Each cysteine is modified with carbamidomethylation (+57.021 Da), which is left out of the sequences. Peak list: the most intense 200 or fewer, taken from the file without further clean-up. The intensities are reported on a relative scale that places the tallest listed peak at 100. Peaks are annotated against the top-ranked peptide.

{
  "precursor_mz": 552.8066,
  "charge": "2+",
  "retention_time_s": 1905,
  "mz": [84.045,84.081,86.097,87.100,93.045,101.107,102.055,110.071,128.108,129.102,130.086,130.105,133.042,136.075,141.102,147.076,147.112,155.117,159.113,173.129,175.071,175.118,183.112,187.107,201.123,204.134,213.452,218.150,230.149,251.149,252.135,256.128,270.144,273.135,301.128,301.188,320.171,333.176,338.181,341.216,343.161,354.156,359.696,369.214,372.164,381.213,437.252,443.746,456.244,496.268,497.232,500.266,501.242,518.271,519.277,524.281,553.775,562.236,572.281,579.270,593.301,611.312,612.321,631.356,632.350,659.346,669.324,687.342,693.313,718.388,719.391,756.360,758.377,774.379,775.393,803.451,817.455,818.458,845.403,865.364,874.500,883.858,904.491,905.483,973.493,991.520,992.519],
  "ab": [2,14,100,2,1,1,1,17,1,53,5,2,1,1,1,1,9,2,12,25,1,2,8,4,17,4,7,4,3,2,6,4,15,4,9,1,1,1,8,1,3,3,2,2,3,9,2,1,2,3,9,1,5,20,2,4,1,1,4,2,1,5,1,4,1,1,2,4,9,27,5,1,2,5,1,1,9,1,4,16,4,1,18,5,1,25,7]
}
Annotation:
y1: 147.112
y2: 218.150
y3: 381.213
y4: 518.271
y5: 631.356
y6: 718.388
y6^2+: 359.696
y7: 817.455
y8: 904.491
y9: 991.520
y9^2+: 496.268
b2: 201.123
y1-18: 129.102
y1-17: 130.086
y4-17: 501.242
y8-18^2+: 443.746
b2-18: 183.112
b3-18: 270.144
b4-18: 369.214
b5-18: 456.244
a2: 173.129
SS-28 internal: 147.076
SV-28 internal: 159.113
SS internal: 175.071
SV internal: 187.107
IH internal: 251.149
HY-28 internal: 273.135
HY internal: 301.128
SIH-18 internal: 320.171
SIH internal: 338.181
HYA internal: 372.164
VSIH internal: 437.252
Imm-K-17: 84.081
Imm-L/I: 86.097
Imm-K: 101.107
Imm-H: 110.071
Imm-Y: 136.075
Imm-L/I 13C: 87.100
y1-18 13C: 130.105
y4 13C: 519.277
y6 13C: 719.391
y7 13C: 818.458
y9 13C: 992.519
Candidate: ISSVSIHYAK (near certain)
Chemical formula: C50H81N13O15; Precursor error: +1.0 ppm; Share of listed intensity explained: 77%; Cleavages seen: 9 of 9; Source protein: SRCR domain-containing protein (DPMN_026700, A0A9D4LT44); Protein positions: 265-274; Protein's organism: Dreissena polymorpha

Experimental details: The analysed material came from Dreissena polymorpha. The enzyme used for digestion was trypsin. Acquisition instrument: Q Exactive HF.